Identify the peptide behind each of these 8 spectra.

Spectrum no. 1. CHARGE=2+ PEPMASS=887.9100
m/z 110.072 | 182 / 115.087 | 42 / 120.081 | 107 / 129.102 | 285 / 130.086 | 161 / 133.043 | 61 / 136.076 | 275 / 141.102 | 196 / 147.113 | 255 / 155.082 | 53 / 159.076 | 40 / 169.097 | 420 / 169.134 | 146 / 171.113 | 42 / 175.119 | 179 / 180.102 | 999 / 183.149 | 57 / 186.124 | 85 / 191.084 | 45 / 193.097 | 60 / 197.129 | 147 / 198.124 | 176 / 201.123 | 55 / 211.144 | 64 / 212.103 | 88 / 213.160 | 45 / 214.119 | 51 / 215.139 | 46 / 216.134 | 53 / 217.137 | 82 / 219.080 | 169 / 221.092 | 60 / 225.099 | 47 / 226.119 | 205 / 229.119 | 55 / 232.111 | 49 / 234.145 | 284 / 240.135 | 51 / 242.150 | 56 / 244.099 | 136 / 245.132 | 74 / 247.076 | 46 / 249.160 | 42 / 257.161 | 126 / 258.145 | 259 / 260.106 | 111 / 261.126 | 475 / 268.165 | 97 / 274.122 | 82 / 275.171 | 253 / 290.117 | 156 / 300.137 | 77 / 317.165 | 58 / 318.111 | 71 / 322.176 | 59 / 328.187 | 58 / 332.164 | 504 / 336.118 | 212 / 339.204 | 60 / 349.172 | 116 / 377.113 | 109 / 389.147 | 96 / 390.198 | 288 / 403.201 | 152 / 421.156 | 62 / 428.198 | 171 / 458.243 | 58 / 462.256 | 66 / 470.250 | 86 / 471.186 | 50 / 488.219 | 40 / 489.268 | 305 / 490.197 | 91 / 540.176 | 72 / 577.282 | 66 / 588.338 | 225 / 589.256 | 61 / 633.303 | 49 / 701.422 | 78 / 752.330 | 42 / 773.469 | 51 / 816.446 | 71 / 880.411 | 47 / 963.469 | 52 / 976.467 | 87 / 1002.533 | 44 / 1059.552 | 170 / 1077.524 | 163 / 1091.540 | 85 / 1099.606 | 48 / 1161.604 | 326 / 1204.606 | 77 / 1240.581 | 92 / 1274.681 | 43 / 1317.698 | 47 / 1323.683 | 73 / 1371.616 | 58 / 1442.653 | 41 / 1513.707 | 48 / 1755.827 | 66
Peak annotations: y1 = 147.113, y2 = 275.171, y3 = 390.198, y4 = 489.268, y5 = 588.338, y6 = 701.422, y7 = 816.446, y8 = 976.467, y9 = 1077.524, y10 = 1240.581, y11 = 1371.616, y12 = 1442.653, y13 = 1513.707, b2 = 261.126, b3 = 332.164, b4 = 403.201, y1-18 = 129.102, y1-17 = 130.086, y2-18 = 257.161, y2-17 = 258.145, b2-64 = 197.129, b3-64 = 268.165, b4-64 = 339.204, b6-64 = 633.303, internal AAM = 274.122, internal M(+15.99)AA = 290.117, internal DIV = 328.187, internal TC(+57.02)D = 377.113, internal C(+57.02)DI = 389.147, internal M(+15.99)AAM = 421.156, internal C(+57.02)DIV = 488.219, internal TC(+57.02)DI = 490.197, internal YTC(+57.02)D = 540.176, C(cam) immonium = 133.043, Y immonium = 136.076
Proposed peptide: LM(+15.99)AAMYTC(+57.02)DIVVDQK as its M+1 isotope (fairly confident, 90%)

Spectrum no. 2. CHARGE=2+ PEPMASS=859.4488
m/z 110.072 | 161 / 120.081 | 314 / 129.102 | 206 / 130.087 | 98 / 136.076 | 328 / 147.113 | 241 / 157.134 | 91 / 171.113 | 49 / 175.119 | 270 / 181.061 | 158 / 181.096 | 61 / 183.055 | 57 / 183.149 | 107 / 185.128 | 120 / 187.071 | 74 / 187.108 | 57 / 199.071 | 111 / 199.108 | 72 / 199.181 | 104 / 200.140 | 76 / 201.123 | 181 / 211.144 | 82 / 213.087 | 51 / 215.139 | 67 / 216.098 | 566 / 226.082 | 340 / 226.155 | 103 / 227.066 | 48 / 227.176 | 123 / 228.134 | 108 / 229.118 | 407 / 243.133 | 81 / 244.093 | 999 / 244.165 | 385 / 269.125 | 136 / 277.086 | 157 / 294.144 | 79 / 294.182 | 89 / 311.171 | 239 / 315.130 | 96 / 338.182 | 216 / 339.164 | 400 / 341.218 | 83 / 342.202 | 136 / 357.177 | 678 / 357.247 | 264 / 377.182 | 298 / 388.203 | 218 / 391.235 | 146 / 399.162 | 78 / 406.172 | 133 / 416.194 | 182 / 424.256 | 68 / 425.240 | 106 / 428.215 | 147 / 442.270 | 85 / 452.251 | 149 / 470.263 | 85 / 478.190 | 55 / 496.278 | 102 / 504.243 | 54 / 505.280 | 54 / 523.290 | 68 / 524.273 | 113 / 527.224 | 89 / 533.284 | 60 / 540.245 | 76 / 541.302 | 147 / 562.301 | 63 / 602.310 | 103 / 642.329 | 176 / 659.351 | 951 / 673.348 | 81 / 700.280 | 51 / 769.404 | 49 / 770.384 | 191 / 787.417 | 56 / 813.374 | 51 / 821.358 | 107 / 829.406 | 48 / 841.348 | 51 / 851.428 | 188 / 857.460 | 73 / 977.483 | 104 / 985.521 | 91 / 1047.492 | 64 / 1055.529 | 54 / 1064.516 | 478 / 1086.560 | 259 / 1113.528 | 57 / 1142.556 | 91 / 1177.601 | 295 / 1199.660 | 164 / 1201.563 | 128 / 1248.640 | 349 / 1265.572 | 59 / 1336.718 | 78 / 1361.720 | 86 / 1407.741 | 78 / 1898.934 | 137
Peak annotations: y1 = 147.113, y2 = 244.165, y3 = 391.235, y4 = 505.280, y5 = 562.301, y6 = 659.351, y7 = 787.417, y8 = 977.483, y9 = 1064.516, y10 = 1177.601, y11 = 1248.640, y12 = 1361.720, b2 = 244.093, b3 = 357.177, b4 = 470.263, b5 = 541.302, y1-18 = 129.102, y1-17 = 130.087, y2-18 = 226.155, y6-17 = 642.329, y7-17 = 770.384, y9-17 = 1047.492, b2-18 = 226.082, b2-17 = 227.066, b3-18 = 339.164, b4-18 = 452.251, b5-18 = 523.290, b5-17 = 524.273, a2 = 216.098, a4 = 442.270, internal LA-28 = 157.134, internal LA = 185.128, internal LL-28 = 199.181, internal NL-28 = 200.140, internal IS = 201.123, internal LL = 227.176, internal NL = 228.134, internal PGN = 269.125, internal NLL = 341.218, internal SW(+3.99)Q = 406.172, internal W(+3.99)QP = 416.194, F immonium = 120.081
Proposed peptide: ENLLAISW(+3.99)QPGNFPK (fairly confident, 90%)

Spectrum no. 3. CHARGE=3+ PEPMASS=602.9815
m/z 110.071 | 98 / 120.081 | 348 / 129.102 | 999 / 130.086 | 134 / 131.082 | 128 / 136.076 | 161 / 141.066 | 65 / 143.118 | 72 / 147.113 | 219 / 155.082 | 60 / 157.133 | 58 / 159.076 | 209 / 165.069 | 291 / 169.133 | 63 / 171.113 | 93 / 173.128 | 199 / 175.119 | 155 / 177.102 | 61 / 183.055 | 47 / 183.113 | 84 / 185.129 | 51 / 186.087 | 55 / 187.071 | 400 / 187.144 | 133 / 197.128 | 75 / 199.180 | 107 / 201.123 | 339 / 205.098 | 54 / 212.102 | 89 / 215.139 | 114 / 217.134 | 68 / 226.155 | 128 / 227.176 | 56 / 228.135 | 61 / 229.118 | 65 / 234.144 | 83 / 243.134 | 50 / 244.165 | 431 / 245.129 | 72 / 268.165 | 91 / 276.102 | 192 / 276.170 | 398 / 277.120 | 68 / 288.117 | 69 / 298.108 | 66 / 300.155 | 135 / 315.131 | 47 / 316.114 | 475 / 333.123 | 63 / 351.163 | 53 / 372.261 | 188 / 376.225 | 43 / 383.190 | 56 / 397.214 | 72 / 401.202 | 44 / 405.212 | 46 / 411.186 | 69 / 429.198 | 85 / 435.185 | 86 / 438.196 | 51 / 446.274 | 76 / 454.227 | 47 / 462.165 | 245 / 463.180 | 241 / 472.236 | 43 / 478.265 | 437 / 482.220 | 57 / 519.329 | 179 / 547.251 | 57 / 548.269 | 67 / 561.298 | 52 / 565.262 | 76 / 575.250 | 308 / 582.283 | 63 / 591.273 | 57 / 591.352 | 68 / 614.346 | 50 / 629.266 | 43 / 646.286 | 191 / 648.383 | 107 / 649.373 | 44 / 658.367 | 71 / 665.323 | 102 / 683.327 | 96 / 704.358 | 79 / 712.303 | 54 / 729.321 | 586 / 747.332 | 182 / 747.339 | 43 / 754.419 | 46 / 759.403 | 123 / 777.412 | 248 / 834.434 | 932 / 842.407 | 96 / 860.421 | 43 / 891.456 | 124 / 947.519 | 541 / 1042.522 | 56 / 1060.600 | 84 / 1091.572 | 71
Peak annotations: y1 = 147.113, y2 = 244.165, y3 = 372.261, y4 = 519.329, y6 = 777.412, y7 = 834.434, y8 = 947.519, y9 = 1060.600, b2 = 276.102, b3 = 333.123, b4 = 462.165, b5 = 575.250, b6 = 646.286, b7 = 747.332, b8 = 860.421, y1-18 = 129.102, y1-17 = 130.086, y2-18 = 226.155, y6-18 = 759.403, b2-64 = 212.102, b6-17 = 629.266, b7-18 = 729.321, b8-18 = 842.407, a5 = 547.251, internal GEI = 300.155, internal QGE = 315.131, internal GEE = 316.114, internal EFK = 405.212, internal LGEE = 429.198, internal GEEF = 463.180, F immonium = 120.081
Proposed peptide: M(+15.99)QGEIATILGEEFKPK (confident, 99%)

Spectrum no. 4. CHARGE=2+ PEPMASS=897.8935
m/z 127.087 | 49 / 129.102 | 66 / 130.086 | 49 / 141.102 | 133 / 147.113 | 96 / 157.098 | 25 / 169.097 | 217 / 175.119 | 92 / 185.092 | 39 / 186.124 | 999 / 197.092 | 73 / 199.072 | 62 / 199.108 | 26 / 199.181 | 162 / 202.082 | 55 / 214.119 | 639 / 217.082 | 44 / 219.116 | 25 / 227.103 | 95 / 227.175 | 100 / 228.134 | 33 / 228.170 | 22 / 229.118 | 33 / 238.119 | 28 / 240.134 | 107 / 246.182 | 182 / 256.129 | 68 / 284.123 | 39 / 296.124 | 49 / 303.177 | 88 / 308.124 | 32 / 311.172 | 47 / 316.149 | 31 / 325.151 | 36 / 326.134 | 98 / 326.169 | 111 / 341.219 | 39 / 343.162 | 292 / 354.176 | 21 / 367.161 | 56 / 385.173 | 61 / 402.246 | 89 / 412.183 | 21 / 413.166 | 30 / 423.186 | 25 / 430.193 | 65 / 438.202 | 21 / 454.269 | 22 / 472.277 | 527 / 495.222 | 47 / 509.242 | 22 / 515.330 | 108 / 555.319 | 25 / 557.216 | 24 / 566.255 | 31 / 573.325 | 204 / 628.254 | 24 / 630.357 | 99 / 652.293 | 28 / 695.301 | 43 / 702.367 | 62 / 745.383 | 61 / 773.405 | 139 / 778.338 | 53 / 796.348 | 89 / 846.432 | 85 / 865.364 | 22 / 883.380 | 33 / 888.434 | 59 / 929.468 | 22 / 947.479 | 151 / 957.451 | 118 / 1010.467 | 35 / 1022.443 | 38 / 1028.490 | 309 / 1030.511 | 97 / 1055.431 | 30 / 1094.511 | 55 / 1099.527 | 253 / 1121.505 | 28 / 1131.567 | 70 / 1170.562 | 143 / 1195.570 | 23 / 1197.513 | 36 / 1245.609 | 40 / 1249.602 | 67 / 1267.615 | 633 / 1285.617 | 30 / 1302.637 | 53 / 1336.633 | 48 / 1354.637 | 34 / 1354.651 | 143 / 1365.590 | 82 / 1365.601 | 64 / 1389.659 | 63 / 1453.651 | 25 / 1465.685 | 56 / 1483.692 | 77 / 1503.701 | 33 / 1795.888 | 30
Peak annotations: y1 = 147.113, y2 = 246.182, y4 = 472.277, y5 = 573.325, y6 = 702.367, y7 = 773.405, y8 = 888.434, y9 = 1055.431, y11 = 1197.513, y13 = 1365.590, b2 = 214.119, b3 = 343.162, b4 = 430.193, y1-18 = 129.102, y1-17 = 130.086, y2-18 = 228.170, y4-18 = 454.269, y5-18 = 555.319, y9-98 = 957.451, y10-98 = 1028.490, y11-98 = 1099.527, y12-98 = 1170.562, y13-98 = 1267.615, y14-98 = 1354.651, y15-98 = 1483.692, b2-17 = 197.092, b3-18 = 325.151, b3-17 = 326.134, b4-18 = 412.183, b4-17 = 413.166, b7-17 = 652.293, a2 = 186.124, internal PA-28 = 141.102, internal SP-28 = 157.098, internal PA = 169.097, internal SP = 185.092, internal ES-18 = 199.072, internal TP = 199.108, internal ES = 217.082, internal PE = 227.103, internal VE = 229.118, internal SPA-18 = 238.119, internal PAA = 240.134, internal SPA = 256.129, internal PAAA = 311.172, internal VES = 316.149, internal PEV = 326.169, internal ESPA = 385.173
Proposed peptide: NVESPAAAS(+79.97)DAETPEVK (confident, 99%)

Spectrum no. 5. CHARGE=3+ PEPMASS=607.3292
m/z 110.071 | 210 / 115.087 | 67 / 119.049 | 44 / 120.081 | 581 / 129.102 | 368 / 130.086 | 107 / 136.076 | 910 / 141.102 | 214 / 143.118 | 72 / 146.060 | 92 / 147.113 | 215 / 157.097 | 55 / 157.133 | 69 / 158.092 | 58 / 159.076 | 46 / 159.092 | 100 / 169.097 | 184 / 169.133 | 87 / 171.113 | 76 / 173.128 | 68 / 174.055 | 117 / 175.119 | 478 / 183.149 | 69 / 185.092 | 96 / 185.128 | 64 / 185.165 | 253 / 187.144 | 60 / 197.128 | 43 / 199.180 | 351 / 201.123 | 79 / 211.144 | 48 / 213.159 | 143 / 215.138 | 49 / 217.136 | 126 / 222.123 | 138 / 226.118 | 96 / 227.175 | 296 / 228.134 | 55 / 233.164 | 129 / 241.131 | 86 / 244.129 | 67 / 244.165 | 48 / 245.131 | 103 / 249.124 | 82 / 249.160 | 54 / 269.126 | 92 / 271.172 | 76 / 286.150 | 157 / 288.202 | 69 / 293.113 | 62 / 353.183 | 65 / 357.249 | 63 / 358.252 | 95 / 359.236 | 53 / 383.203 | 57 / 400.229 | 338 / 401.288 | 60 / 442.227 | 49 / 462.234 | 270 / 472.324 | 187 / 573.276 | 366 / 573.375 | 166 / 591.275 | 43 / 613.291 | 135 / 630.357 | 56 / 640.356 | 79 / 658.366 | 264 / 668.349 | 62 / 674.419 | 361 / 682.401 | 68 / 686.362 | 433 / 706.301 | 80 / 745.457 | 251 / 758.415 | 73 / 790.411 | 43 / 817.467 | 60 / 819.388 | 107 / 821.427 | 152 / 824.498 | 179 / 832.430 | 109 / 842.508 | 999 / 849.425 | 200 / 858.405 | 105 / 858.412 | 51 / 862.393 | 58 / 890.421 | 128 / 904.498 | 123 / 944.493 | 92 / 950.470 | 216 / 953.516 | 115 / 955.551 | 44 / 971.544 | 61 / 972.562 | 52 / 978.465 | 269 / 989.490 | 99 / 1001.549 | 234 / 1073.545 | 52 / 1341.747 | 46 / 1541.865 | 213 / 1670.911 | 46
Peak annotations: y1 = 175.119, y2 = 288.202, y3 = 401.288, y4 = 472.324, y5 = 573.375, y6 = 674.419, y7 = 745.457, y8 = 842.508, y9 = 971.544, y14(2+) = 832.430, b2 = 286.150, b3 = 383.203, b4 = 573.276, b5 = 686.362, b6 = 849.425, b7 = 978.465, y1-17 = 158.092, y8-18 = 824.498, b2-17 = 269.126, b5-18 = 668.349, a5 = 658.366, a6 = 821.427, a7 = 950.470, internal PATTA = 442.227, Y immonium = 136.076, W immonium = 159.092
Proposed peptide: REPW(+3.99)LYEPATTALLR (fairly confident, 90%)

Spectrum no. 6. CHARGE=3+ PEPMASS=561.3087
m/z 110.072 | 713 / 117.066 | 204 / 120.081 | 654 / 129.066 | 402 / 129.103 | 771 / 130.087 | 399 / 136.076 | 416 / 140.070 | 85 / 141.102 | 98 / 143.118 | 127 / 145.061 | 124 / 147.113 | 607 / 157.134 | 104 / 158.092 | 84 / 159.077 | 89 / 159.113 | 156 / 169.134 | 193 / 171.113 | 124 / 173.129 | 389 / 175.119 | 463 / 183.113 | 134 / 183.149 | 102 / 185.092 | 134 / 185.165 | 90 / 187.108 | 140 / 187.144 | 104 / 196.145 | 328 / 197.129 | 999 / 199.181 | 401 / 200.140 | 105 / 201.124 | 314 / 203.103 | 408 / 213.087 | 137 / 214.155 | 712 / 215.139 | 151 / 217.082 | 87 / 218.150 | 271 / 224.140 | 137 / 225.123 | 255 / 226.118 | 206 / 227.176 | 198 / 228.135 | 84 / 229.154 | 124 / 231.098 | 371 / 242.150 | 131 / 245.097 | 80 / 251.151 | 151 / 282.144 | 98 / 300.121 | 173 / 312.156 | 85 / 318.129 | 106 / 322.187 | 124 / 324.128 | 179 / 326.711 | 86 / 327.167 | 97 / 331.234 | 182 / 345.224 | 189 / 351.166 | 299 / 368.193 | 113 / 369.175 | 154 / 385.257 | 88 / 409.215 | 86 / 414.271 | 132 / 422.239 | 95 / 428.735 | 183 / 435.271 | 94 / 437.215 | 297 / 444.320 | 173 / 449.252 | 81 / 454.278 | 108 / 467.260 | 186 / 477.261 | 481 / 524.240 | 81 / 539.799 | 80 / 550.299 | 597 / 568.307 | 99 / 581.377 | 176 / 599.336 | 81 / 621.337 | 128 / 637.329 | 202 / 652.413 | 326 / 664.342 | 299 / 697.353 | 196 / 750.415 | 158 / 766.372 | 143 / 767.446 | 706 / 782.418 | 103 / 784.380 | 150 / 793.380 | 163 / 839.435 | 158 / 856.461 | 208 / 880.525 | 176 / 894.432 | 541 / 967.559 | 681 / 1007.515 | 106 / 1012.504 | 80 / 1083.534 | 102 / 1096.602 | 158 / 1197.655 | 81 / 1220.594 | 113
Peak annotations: y1 = 147.113, y2 = 218.150, y3 = 331.234, y4 = 444.320, y5 = 581.377, y6 = 652.413, y6(2+) = 326.711, y7 = 767.446, y8 = 880.525, y9 = 967.559, y10 = 1096.602, y11 = 1197.655, b2 = 242.150, y1-18 = 129.103, y1-17 = 130.087, y2-18 = 200.140, y2-17 = 201.124, y7-17 = 750.415, y10-18(2+) = 539.799, b2-18 = 224.140, b2-17 = 225.123, b3-17 = 282.144, b4-18 = 368.193, b4-17 = 369.175, b5-18 = 467.260, b6-18 = 568.307, b7-18 = 697.353, b8-18 = 784.380, b10-18 = 1012.504, b11-18 = 1083.534, b12-18 = 1220.594, a2 = 214.155, internal TES-18 = 300.121, internal TES = 318.129, internal AHL = 322.187, internal DAH = 324.128, internal AHLL = 435.271, internal IDAH = 437.215, H immonium = 110.072
Proposed peptide: QIGSVTESIDAHLLAK (confident, 99%)

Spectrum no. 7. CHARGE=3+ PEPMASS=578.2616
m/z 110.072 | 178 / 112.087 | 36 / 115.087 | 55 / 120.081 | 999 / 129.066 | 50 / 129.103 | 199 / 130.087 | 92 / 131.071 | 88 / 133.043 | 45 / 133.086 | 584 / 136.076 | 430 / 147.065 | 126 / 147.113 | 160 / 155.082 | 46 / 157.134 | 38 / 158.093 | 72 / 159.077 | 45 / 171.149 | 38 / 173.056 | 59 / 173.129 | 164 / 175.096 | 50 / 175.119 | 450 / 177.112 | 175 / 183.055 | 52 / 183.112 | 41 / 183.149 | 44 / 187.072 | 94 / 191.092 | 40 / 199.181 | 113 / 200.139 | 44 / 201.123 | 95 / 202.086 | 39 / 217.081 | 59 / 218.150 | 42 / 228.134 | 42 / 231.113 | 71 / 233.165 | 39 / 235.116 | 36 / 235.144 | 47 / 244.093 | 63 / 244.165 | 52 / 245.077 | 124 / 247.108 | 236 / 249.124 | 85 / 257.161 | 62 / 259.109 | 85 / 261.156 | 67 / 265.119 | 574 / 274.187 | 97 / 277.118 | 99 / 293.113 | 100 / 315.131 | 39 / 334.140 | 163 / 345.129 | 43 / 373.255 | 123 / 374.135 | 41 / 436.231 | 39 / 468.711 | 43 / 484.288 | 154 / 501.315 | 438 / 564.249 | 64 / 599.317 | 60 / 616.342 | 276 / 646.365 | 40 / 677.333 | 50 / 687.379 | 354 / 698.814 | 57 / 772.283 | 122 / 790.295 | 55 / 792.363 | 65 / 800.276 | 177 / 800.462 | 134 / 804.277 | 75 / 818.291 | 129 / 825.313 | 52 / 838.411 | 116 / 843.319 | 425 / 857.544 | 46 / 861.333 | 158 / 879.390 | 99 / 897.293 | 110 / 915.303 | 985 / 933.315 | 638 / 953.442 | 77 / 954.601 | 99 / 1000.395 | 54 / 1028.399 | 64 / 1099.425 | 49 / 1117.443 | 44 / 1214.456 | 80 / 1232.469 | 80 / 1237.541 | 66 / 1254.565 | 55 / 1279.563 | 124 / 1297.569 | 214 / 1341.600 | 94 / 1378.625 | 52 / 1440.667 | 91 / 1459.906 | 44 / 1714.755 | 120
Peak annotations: y1 = 175.119, y2 = 274.187, y3 = 373.255, y4 = 501.315, y5 = 616.342, y6 = 687.379, y7 = 800.462, y8 = 953.442, y11 = 1254.565, y12 = 1341.600, y13 = 1440.667, b2 = 293.113, b8 = 933.315, b10 = 1117.443, b11 = 1232.469, y1-17 = 158.093, y2-17 = 257.161, y4-17 = 484.288, y5-17 = 599.317, y8-17(2+) = 468.711, y11-17 = 1237.541, b8-18 = 915.303, b9-18 = 1028.399, b10-18 = 1099.425, b11-18 = 1214.456, a2 = 265.119, internal AD-28 = 159.077, internal AD = 187.072, internal QV-28 = 200.139, internal QV = 228.134, internal DQ = 244.093, internal ADQ = 315.131, R-17 immonium = 112.087, Y immonium = 136.076
Proposed peptide: EYVSTAEDIADQVVR, carrying a calcium ion in place of two protons (+37.947 Da) at an undetermined site (fairly confident, 90%)

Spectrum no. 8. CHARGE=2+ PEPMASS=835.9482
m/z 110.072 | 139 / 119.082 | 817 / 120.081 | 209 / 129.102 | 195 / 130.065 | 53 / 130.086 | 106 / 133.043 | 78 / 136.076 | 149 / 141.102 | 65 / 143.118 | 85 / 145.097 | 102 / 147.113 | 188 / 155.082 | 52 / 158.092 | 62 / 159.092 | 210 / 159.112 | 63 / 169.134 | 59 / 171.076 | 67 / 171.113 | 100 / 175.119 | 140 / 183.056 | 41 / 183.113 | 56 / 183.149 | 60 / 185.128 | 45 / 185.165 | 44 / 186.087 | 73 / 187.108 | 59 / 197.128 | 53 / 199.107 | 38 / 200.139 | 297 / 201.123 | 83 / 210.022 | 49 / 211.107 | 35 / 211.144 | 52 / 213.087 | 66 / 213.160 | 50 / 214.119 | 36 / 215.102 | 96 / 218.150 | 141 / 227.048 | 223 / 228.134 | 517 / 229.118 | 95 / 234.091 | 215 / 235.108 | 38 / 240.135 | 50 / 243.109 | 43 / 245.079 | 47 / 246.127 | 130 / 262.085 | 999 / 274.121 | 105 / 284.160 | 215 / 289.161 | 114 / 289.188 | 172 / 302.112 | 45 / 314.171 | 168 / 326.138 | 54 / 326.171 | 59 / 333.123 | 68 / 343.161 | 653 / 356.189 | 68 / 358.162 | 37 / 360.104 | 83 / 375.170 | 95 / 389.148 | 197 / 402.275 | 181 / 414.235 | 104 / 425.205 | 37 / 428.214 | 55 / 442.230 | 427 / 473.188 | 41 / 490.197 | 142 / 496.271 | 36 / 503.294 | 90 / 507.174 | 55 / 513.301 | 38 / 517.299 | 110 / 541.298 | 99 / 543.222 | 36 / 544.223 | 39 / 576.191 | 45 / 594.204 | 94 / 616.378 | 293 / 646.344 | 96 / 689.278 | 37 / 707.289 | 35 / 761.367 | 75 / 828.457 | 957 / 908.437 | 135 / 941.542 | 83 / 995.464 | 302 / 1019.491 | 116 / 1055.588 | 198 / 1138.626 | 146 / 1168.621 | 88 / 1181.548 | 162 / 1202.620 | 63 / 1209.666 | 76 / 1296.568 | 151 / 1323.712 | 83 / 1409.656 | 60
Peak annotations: y1 = 175.119, y3 = 289.161, y5 = 503.294, y6 = 616.378, y8 = 828.457, y9 = 941.542, y10 = 1055.588, y11 = 1202.620, b2 = 171.113, y1-17 = 158.092, y11-64 = 1138.626, y12-64 = 1209.666, a2 = 143.118
Proposed peptide: GLINAM(+15.99)NIPDLTIGGR (confident, 99%)

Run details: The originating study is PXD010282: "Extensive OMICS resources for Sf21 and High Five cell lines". The study's record names Spodoptera frugiperda and Trichoplusia ni. Proteolytic enzyme: trypsin. Processing: isotope clusters collapsed and converted to charge 1; other peaks left as measured.